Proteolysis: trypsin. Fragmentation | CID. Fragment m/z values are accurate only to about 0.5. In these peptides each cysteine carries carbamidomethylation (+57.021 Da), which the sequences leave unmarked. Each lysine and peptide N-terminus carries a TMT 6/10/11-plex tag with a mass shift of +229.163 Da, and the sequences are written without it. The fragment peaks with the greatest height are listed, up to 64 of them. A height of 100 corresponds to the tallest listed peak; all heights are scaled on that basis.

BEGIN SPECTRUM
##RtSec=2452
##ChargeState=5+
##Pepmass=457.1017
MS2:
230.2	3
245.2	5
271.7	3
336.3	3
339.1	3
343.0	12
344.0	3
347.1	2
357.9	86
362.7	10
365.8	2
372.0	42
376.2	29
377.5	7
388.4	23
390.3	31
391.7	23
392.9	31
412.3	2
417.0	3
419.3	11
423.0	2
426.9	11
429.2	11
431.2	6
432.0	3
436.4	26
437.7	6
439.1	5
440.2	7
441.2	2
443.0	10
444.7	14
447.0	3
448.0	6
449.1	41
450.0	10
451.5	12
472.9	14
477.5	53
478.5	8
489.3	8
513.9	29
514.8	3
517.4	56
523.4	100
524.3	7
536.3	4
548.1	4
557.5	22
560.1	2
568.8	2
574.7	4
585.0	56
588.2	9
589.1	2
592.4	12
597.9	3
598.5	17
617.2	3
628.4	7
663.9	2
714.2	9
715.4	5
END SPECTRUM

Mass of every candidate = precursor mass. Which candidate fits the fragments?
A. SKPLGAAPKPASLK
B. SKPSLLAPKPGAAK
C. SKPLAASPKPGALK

SKPLAASPKPGALK (C).

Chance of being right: 0.99
Interpreted peaks: 376.2 (y1+); 489.3 (y2+); 357.9 (y5++); 585.0 (y7++); 390.3 (y7+++); 513.9 (b6++); 557.5 (b7++); 523.4 (b9+++); 598.5 (b12+++); 443.0 (b4++ or y9+++)